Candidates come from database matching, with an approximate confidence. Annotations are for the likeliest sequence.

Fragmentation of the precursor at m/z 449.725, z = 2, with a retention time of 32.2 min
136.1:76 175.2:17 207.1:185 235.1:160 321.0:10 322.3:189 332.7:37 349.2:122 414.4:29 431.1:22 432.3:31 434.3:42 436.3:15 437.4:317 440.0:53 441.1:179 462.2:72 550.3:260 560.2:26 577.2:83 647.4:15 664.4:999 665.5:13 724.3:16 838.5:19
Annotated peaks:
136.1  imm. Y
175.2  y1
207.1  a2
235.1  b2
322.3  y2
332.7  y5++
349.2  b3
414.4  y6++
434.3  a4
437.4  y3
441.1  precursor-H2O++
462.2  b4
550.3  y4
560.2  b5-NH3
577.2  b5
664.4  y5
665.5  y5 iso1
724.3  b6
Matches:
* AYNIDFR 0.99
Molecular formula: C41H59N11O12 | Calculated monoisotopic mass: 897.4345 Da | Intensity explained: 94% | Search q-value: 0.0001

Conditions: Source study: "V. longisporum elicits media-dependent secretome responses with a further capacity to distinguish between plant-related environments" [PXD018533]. Source organism: Verticillium longisporum. Recorded for this sample: strain: Vl43; material: culture supernatant (exoproteome); medium: simulated xylem medium; time: 4 days in test medium after 4 days pre-culture. Digest: trypsin. Mass spectrometer: LTQ Orbitrap Velos. Fragmentation method: CID. Fragment tolerance: 0.5 m/z.